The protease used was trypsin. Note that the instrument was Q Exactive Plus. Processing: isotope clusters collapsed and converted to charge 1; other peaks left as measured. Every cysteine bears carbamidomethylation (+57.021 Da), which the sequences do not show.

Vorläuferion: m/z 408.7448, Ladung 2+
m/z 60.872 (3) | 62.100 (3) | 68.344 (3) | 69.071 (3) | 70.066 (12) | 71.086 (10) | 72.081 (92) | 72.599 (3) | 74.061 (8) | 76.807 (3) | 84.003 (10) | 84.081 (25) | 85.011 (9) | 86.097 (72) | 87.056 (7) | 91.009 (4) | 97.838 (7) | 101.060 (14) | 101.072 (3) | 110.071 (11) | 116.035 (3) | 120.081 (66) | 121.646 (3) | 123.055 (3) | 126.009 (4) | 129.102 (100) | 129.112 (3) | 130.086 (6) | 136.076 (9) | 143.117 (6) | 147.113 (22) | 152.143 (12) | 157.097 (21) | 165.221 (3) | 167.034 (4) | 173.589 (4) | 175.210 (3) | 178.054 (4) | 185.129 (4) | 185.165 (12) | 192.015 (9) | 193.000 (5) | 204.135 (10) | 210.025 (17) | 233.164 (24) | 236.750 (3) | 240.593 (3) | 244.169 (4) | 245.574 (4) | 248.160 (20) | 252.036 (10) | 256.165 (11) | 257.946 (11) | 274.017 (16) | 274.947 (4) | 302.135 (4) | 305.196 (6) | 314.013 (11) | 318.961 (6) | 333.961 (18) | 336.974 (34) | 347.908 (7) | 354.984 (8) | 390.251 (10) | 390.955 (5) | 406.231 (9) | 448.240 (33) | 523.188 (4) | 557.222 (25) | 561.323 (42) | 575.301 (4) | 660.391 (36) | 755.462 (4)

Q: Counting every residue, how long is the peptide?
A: Peptide length = 8 residues.

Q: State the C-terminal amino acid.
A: Lysine (K)

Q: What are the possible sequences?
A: GVVLAETK
Confidence: high

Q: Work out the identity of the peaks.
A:
- immonium V, 72.081
- immonium T, 74.061
- immonium K-NH3, 84.081
- immonium L/I, 86.097
- a2, 129.102
- y1-NH3, 130.086
- y1, 147.113
- b2, 157.097
- internal LA, 185.129
- y2, 248.160
- b3, 256.165
- internal AET, 302.135
- y4, 448.240
- y5, 561.323
- y6, 660.391

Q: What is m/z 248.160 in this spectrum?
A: The signal at m/z 248.160 corresponds to y2, namely the last 2 residues (TK), charge 1+.